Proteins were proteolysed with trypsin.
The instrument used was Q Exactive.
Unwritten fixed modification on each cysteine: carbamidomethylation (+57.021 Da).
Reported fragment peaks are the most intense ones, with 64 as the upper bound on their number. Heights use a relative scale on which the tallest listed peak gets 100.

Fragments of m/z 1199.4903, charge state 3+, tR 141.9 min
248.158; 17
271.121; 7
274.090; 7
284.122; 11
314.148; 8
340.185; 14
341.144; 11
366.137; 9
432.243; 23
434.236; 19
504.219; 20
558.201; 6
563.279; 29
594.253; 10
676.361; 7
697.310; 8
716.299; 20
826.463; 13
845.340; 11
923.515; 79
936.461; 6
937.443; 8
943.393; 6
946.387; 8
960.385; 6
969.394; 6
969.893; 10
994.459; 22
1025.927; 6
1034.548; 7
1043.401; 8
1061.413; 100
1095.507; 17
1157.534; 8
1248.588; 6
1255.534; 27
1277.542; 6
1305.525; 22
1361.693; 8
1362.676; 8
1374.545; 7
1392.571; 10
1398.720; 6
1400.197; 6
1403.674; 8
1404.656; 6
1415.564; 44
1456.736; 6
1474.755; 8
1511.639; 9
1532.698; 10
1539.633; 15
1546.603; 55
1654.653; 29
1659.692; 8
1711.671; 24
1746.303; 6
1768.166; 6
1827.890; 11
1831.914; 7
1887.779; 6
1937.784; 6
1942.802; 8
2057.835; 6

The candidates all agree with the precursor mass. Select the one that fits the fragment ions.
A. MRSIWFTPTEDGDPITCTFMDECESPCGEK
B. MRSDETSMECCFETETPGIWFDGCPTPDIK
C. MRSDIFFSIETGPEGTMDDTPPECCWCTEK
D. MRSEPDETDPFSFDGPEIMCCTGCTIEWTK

Option: D; peptide: MRSEPDETDPFSFDGPEIMCCTGCTIEWTK. The matched b and y ions number 0 for A, 0 for B, 1 for C and 27 for D.

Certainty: 90%
Marked peaks: b9 1061.413; y12 1546.603; y11 1415.564; y4 563.279; b14 1654.653; y10 1255.534; b15 1711.671; y8 994.459; b11 1305.525; b6 716.299; b4 504.219; y3 434.236; y2 248.158; y9 1095.507; b13 1539.633; internal PEI 340.185; internal GPE 284.122; b7 845.340; b17(2+)+i 969.893; internal PFSFD 594.253; b12 1392.571; a13 1511.639; y16 1942.802; y7 937.443; b8 946.387; b9-18 1043.401; y13 1659.692; b12-18 1374.545; y5 676.361; b2-17 271.121; b17(2+) 969.394; b17 1937.784; y15(2+) 943.393; b17-18(2+) 960.385; b18(2+) 1025.927; a11 1277.542; internal PDETD 558.201; y17 2057.835